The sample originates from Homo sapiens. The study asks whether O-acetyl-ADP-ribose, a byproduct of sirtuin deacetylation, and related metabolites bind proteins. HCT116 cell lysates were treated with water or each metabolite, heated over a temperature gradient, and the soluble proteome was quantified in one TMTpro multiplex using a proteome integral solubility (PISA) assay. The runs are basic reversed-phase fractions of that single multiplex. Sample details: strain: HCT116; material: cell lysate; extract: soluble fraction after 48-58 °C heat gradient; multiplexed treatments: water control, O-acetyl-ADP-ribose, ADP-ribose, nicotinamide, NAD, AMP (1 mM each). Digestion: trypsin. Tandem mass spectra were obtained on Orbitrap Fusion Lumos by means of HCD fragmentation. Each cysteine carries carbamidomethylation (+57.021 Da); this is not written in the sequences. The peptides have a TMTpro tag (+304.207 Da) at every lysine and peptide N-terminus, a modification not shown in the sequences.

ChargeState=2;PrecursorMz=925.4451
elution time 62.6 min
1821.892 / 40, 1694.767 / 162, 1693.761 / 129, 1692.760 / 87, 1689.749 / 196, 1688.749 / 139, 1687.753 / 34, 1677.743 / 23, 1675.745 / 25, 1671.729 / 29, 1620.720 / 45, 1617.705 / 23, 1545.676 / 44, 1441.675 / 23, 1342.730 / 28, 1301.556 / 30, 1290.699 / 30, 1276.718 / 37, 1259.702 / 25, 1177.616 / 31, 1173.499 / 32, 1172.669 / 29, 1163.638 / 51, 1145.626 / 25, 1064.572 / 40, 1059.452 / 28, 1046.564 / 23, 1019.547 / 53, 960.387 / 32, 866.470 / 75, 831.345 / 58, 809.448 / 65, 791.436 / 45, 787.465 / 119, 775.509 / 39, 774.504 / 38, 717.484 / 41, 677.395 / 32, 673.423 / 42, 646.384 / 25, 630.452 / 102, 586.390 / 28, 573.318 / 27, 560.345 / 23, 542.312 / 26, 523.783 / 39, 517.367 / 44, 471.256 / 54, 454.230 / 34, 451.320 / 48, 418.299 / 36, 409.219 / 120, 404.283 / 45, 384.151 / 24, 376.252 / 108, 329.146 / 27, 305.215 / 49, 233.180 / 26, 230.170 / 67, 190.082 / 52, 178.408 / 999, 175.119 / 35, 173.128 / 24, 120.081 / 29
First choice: PFQNVEFCDFSR
Confidence: probable, 90%
Modifications: only the fixed ones
Elemental formula: C77[13C]7H121N19[15N]2O24S
Calculated mass: 1848.8790 Da
Matched intensity: 14%
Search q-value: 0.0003
Species: Homo sapiens
Precursor neutral mass: 1848.876 Da
Assignments:
1821.892 / 40 ?, 1694.767 / 162 ?, 1693.761 / 129 ?, 1692.760 / 87 ?, 1689.749 / 196 ?, 1688.749 / 139 ?, 1687.753 / 34 ?, 1677.743 / 23 ?, 1675.745 / 25 ?, 1671.729 / 29 ?, 1620.720 / 45 ?, 1617.705 / 23 ?, 1545.676 / 44 ?, 1441.675 / 23 b9, 1342.730 / 28 ?, 1301.556 / 30 y10, 1290.699 / 30 ?, 1276.718 / 37 ?, 1259.702 / 25 ?, 1177.616 / 31 ?, 1173.499 / 32 y9, 1172.669 / 29 ?, 1163.638 / 51 ?, 1145.626 / 25 ?, 1064.572 / 40 ?, 1059.452 / 28 y8, 1046.564 / 23 ?, 1019.547 / 53 b6, 960.387 / 32 y7, 866.470 / 75 ?, 831.345 / 58 y6, 809.448 / 65 ?, 791.436 / 45 b4, 787.465 / 119 ?, 775.509 / 39 ?, 774.504 / 38 ?, 717.484 / 41 ?, 677.395 / 32 b3, 673.423 / 42 ?, 646.384 / 25 ?, 630.452 / 102 ?, 586.390 / 28 ?, 573.318 / 27 ?, 560.345 / 23 ?, 542.312 / 26 ?, 523.783 / 39 ?, 517.367 / 44 ?, 471.256 / 54 ?, 454.230 / 34 ?, 451.320 / 48 ?, 418.299 / 36 ?, 409.219 / 120 y3, 404.283 / 45 ?, 384.151 / 24 ?, 376.252 / 108 ?, 329.146 / 27 ?, 305.215 / 49 tag ion, 233.180 / 26 ?, 230.170 / 67 ?, 190.082 / 52 ?, 178.408 / 999 ?, 175.119 / 35 y1, 173.128 / 24 ?, 120.081 / 29 imm F